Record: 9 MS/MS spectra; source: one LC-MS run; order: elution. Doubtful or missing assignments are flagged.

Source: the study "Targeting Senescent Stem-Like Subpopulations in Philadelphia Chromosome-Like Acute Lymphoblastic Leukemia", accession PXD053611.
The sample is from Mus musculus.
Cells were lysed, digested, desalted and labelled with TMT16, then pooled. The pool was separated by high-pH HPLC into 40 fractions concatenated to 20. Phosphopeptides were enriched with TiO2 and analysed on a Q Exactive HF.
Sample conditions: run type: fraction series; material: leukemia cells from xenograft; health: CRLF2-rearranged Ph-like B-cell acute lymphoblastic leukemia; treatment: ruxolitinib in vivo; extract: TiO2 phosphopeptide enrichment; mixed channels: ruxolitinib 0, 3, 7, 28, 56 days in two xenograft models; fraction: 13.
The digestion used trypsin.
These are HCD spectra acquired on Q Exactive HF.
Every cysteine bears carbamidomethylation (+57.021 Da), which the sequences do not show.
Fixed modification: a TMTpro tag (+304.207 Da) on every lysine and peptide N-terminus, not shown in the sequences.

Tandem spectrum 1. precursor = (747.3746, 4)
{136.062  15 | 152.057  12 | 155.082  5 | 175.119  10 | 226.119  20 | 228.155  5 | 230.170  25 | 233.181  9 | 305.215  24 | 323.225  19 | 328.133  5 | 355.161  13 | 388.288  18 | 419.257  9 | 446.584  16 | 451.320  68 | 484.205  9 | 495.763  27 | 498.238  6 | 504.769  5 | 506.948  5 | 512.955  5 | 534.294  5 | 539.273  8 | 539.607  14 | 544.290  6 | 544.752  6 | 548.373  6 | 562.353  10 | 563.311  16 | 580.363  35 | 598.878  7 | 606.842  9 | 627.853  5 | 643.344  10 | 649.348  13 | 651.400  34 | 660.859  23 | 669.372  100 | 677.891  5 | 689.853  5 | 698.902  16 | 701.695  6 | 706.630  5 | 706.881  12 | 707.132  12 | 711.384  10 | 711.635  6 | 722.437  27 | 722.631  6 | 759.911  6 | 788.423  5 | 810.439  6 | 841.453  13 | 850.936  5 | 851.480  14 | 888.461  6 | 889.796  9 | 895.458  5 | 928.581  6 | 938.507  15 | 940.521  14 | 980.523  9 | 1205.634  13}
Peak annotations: 155.082 (internal-GP) | 226.119 (internal-PQ) | 305.215 (cleaved tag) | 355.161 (internal-PQE) | 419.257 (b1) | 451.320 (y1) | 484.205 (internal-PQEE) | 562.353 (y2-H2O) | 563.311 (b3) | 580.363 (y2) | 627.853 (b9 2+) | 643.344 (b4-NH3) | 651.400 (y3) | 669.372 (b10-H3PO4 2+) | 722.437 (y4) | 722.631 (parent-H3PO4 4+) | 788.423 (b5) | 851.480 (y5) | 895.458 (y13-H3PO4 2+) | 980.523 (y6) | 1205.634 (y8)
Possible sequences:
- NSGPQGPRRT[+79.9663]PTM[+15.9949]PQEEAAEK at M+1, 80%
- NSGPQGPRRT[+79.9663]P[+15.9949]TMPQEEAAEK at M+1, 15%

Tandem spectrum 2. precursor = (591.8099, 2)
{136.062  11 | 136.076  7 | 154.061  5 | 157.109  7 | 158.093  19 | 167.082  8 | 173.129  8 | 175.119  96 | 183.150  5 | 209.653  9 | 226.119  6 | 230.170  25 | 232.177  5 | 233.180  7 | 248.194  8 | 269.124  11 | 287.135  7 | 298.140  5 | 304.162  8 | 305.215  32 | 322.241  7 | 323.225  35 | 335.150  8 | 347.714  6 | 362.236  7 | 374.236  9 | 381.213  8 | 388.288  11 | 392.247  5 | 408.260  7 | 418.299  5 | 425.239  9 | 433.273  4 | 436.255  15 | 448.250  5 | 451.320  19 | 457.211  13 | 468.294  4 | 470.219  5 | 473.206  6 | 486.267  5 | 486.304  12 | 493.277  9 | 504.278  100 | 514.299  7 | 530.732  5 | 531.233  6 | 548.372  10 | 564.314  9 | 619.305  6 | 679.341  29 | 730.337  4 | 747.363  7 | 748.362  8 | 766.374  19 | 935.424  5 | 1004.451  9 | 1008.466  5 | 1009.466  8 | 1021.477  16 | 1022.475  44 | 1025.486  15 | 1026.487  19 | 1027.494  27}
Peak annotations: 157.109 (y1-H2O) | 158.093 (y1-NH3) | 175.119 (y1) | 287.135 (y2-NH3) | 304.162 (y2) | 305.215 (cleaved tag) | 408.260 (a1) | 436.255 (b1) | 486.267 (y4-H2O) | 493.277 (b2) | 504.278 (y4) | 564.314 (b3) | 619.305 (y5) | 679.341 (b4) | 730.337 (y7-NH3) | 747.363 (y7) | 748.362 (b5-H2O) | 766.374 (b5)
Possible sequences:
- MGAN[+0.9840]SLER, 99%
Share of listed intensity explained: 45%

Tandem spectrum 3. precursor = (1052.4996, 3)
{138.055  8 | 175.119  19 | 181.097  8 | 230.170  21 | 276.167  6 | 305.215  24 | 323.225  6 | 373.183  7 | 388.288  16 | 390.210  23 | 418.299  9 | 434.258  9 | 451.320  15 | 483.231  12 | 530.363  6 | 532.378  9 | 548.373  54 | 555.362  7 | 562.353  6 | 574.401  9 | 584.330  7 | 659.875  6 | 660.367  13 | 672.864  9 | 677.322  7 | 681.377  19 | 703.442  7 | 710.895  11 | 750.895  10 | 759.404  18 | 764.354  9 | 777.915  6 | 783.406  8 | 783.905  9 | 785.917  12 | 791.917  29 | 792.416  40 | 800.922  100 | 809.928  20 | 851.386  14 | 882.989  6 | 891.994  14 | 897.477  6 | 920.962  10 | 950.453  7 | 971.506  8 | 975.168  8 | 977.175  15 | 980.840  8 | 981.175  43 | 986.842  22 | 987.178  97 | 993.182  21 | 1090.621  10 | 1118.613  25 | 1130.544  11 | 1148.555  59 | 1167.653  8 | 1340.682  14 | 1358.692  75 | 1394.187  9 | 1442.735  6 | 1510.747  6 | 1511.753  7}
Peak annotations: 175.119 (y1) | 276.167 (y2) | 305.215 (cleaved tag) | 373.183 (y3-NH3) | 390.210 (y3) | 418.299 (b1) | 574.401 (b2) | 672.864 (b9-NH3 2+) | 677.322 (y6) | 681.377 (b9 2+) | 703.442 (b3) | 759.404 (b11-H3PO4 2+) | 764.354 (y7) | 851.386 (y8) | 950.453 (y9) | 1090.621 (a7) | 1118.613 (b7) | 1130.544 (y11-H2O) | 1148.555 (y11) | 1340.682 (y13-H2O) | 1358.692 (y13)
Possible sequences:
- LREQGTESRSS[+79.9663]T[+79.9663]PLPTVSSSAENTR at M+1, 70%
- LREQGTESRS[+79.9663]ST[+79.9663]PLPTVSSSAENTR at M+1, 20%

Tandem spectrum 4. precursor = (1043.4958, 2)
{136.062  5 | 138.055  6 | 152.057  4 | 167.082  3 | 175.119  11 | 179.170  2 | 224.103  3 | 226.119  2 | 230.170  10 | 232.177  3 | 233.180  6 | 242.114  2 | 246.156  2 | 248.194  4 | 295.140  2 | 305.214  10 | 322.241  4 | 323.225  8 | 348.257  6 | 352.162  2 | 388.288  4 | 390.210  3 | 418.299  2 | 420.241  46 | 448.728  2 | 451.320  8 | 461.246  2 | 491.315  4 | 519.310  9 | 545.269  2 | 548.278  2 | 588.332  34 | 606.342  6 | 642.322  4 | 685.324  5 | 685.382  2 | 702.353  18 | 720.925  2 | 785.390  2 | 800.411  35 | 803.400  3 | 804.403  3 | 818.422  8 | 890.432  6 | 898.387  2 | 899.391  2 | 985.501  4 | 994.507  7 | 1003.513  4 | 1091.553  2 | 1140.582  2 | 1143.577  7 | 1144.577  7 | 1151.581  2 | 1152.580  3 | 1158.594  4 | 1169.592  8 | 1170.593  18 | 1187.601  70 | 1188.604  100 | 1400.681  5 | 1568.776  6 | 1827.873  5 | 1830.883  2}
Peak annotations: 175.119 (y1) | 224.103 (internal-PGS-H2O) | 242.114 (internal-PGS) | 246.156 (y2) | 305.214 (cleaved tag) | 390.210 (y4) | 420.241 (b1) | 461.246 (y5) | 491.315 (a2) | 519.310 (b2) | 548.278 (y6) | 588.332 (b3-H3PO4) | 685.324 (y8-NH3) | 685.382 (b4-H3PO4) | 702.353 (y8) | 785.390 (y9-H2O) | 800.411 (b5-H3PO4) | 803.400 (y9) | 804.403 (y9 13C) | 890.432 (y10) | 898.387 (b5) | 899.391 (b5 13C) | 985.501 (y11-H2O) | 1003.513 (y11) | 1169.592 (y13-H2O) | 1170.593 (y13-H2O 13C) | 1187.601 (y13) | 1188.604 (y13 13C)
Possible sequences:
- DVS[+79.9663]PDPSLSTPGSAGSAR at M+1, 99%
Share of listed intensity explained: 72%

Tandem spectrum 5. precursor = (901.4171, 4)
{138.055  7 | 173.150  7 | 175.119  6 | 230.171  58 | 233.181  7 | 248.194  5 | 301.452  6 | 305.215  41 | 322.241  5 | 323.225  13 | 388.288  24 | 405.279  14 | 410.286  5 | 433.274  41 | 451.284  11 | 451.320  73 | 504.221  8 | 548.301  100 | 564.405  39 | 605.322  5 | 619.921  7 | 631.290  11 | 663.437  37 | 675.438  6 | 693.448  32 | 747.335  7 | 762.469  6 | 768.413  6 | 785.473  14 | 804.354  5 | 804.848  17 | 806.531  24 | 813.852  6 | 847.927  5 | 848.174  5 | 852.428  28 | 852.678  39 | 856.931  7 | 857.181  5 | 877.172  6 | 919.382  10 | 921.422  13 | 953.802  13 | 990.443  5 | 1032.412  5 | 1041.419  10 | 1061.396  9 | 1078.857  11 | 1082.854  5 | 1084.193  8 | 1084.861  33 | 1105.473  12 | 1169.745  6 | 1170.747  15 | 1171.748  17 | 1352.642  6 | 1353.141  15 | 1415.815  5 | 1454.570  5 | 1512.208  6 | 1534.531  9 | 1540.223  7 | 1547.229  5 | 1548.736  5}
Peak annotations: 305.215 (cleaved tag) | 405.279 (a1) | 433.274 (b1) | 451.320 (y1) | 548.301 (b2) | 564.405 (y2) | 605.322 (b3) | 619.921 (y5 2+) | 631.290 (b9-H3PO4 2+) | 675.438 (y3-H2O) | 693.448 (y3) | 806.531 (y4) | 813.852 (b12-H3PO4 2+) | 921.422 (b6) | 990.443 (b7-H3PO4) | 1105.473 (b8-H3PO4)
Possible sequences:
- QN[+0.9840]GSNDS[+79.9663]DRYSDNDEDS[+79.9663]KIELK, 90%
Share of listed intensity explained: 44%

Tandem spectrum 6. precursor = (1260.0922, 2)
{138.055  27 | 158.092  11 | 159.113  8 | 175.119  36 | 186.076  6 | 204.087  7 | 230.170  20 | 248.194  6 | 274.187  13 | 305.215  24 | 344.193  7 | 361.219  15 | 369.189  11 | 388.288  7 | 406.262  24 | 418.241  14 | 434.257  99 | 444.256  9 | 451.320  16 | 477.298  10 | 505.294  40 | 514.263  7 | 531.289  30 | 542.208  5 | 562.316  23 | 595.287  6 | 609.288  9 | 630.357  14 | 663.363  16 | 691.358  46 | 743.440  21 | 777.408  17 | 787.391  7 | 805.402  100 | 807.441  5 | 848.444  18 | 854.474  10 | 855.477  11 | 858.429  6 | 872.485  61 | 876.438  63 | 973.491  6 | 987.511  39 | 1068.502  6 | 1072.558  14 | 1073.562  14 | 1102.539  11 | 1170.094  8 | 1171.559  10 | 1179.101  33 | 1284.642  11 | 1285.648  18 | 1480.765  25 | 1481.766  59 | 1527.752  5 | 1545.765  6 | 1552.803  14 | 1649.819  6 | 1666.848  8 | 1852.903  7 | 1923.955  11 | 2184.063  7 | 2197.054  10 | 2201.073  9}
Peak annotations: 158.092 (y1-NH3) | 175.119 (y1) | 274.187 (y2) | 305.215 (cleaved tag) | 344.193 (y3-NH3) | 361.219 (y3) | 406.262 (a1) | 434.257 (b1) | 444.256 (y4-CH4SO) | 477.298 (a2) | 505.294 (b2) | 531.289 (y5-CH4SO) | 562.316 (b3) | 595.287 (y5) | 630.357 (y6-CH4SO) | 663.363 (a4) | 691.358 (b4) | 743.440 (y7-CH4SO) | 777.408 (a5) | 787.391 (b5-H2O) | 805.402 (b5) | 807.441 (y7) | 848.444 (a6) | 858.429 (b6-H2O) | 872.485 (y8-CH4SO) | 876.438 (b6) | 973.491 (b7) | 987.511 (y9-CH4SO) | 1072.558 (b8) | 1073.562 (b8 13C) | 1102.539 (y10-CH4SO)
Possible sequences:
- EAGENAPVLS[+79.9663]DDELVSM[+15.9949]SVR at M+1, 99%
Share of listed intensity explained: 66%

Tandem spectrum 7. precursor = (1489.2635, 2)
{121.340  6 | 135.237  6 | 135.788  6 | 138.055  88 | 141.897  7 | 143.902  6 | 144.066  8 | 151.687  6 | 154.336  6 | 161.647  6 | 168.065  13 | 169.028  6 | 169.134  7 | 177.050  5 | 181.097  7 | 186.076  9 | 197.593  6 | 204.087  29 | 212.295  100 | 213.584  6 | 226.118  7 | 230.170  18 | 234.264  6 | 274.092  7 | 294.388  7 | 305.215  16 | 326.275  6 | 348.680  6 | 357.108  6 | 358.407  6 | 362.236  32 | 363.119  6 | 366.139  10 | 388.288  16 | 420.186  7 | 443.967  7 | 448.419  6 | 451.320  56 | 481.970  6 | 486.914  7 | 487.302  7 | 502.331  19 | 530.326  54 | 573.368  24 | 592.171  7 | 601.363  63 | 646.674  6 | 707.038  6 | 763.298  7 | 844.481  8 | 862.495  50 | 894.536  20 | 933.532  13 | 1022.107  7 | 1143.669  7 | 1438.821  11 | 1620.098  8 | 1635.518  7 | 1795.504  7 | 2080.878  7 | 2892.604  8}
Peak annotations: 226.118 (internal-APG) | 305.215 (cleaved tag) | 362.236 (b1) | 451.320 (y1) | 502.331 (a3) | 530.326 (b3) | 573.368 (a4) | 601.363 (b4) | 844.481 (y5-H2O) | 862.495 (y5) | 894.536 (b7-H3PO4) | 933.532 (y6) | 1143.669 (y8) | 1438.821 (y11)
Possible sequences:
- GPAAPLT[+79.9663]PGPQS[+79.9663]PPTPLAPGQEK at M+1, 85%
Share of listed intensity explained: 41%

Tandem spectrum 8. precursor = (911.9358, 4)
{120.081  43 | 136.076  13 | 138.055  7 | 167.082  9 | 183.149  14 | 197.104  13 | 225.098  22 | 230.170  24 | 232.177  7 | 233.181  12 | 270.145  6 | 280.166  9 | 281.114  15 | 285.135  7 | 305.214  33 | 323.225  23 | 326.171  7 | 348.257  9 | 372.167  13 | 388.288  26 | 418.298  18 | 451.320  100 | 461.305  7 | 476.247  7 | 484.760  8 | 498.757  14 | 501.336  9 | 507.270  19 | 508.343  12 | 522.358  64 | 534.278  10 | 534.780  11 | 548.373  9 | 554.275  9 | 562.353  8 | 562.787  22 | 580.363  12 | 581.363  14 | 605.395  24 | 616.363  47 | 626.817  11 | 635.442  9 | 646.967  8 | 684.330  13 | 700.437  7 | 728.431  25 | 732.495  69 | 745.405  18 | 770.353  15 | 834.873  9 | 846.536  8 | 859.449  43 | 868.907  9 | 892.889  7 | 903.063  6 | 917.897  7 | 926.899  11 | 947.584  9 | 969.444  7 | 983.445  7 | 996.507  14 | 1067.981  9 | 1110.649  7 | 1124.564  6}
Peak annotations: 120.081 (F immonium) | 136.076 (Y immonium) | 305.214 (cleaved tag) | 372.167 (internal-FHS) | 418.298 (b1) | 451.320 (y1) | 534.278 (b6 2+) | 534.780 (b6 2+ 13C) | 554.275 (y7-H2O 2+) | 562.353 (y2-H2O) | 580.363 (y2) | 581.363 (b2) | 700.437 (a3) | 728.431 (b3) | 983.445 (b21 3+)
Possible sequences:
- LYFHSDT[+79.9663]CLPLRPQEM[+15.9949]EVDSEDEK at M+2, 30%
- LYFHSDTCLPLRPQEM[+15.9949]EVDS[+79.9663]EDEK at M+2, 25%
- LYFHS[+79.9663]DTCLPLRPQEM[+15.9949]EVDSEDEK at M+2, 10%
- LYFHSDT[+79.9663]CLP[+15.9949]LRPQEMEVDSEDEK at M+2, 5%

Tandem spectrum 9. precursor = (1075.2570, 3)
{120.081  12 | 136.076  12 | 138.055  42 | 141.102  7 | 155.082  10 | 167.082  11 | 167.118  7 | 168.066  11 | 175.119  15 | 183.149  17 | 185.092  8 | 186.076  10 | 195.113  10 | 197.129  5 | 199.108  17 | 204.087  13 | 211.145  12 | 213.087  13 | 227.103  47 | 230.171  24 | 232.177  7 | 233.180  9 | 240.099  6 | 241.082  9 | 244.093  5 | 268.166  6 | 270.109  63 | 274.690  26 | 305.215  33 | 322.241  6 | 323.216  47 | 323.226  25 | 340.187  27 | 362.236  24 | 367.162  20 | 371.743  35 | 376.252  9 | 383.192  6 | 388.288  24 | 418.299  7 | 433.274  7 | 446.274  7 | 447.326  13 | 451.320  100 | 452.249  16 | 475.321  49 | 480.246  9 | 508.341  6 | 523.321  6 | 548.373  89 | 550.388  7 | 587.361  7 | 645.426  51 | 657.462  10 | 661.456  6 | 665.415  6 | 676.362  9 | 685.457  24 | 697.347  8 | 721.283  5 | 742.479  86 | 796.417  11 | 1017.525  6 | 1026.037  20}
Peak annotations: 155.082 (internal-PG) | 167.118 (internal-PP-CO) | 183.149 (internal-IP-CO) | 185.092 (internal-DP-CO) | 195.113 (internal-PP) | 199.108 (internal-PT) | 211.145 (internal-IP) | 213.087 (internal-DP) | 227.103 (internal-PE) | 268.166 (internal-LPG) | 270.109 (internal-PGD) | 274.690 (y2 2+) | 305.215 (cleaved tag) | 323.216 (y3 2+) | 340.187 (internal-PEL) | 362.236 (b1) | 367.162 (internal-PGDP) | 371.743 (y4 2+) | 383.192 (internal-LPGD) | 447.326 (a2) | 451.320 (y1) | 475.321 (b2) | 480.246 (internal-PGDPL) | 548.373 (y2) | 645.426 (y3) | 657.462 (a4) | 685.457 (b4) | 742.479 (y4)
Possible sequences:
- GIPLPTGDTS[+79.9663]PEPELLPGDPLPPPK at M+1, 30%
- GIPLPT[+79.9663]GDTSPEPELLPGDPLPPPK at M+1, 30%
- GIPLPTGDT[+79.9663]SPEPELLPGDPLPPPK at M+1, 10%